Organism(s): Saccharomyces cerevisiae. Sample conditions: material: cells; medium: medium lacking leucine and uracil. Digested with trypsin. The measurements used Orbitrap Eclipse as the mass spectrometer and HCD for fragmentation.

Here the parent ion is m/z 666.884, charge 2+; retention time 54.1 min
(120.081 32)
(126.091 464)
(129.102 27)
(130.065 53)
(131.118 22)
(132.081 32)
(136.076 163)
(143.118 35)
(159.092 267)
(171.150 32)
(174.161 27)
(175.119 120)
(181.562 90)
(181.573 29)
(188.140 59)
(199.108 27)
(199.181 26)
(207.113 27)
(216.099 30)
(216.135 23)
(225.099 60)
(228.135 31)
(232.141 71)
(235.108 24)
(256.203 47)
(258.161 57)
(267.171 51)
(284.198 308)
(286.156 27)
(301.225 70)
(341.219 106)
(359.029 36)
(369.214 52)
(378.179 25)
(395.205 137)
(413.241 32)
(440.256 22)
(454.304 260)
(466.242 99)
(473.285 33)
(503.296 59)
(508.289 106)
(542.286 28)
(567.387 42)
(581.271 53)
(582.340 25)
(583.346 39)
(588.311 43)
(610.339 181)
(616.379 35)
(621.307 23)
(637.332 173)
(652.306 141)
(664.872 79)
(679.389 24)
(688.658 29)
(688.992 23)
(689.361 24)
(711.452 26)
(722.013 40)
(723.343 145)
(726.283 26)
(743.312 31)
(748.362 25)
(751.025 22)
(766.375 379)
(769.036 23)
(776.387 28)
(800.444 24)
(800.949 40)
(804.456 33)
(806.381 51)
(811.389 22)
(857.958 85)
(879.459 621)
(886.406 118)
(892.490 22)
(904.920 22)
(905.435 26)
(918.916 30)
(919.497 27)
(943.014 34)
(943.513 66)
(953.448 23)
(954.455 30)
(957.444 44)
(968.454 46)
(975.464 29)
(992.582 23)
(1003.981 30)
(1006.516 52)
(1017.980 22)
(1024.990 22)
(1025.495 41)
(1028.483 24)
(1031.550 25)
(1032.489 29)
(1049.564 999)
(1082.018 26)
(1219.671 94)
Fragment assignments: no ion series assigned
Peptide candidates: no peptide assigned
Observed mass: 1331.753 Da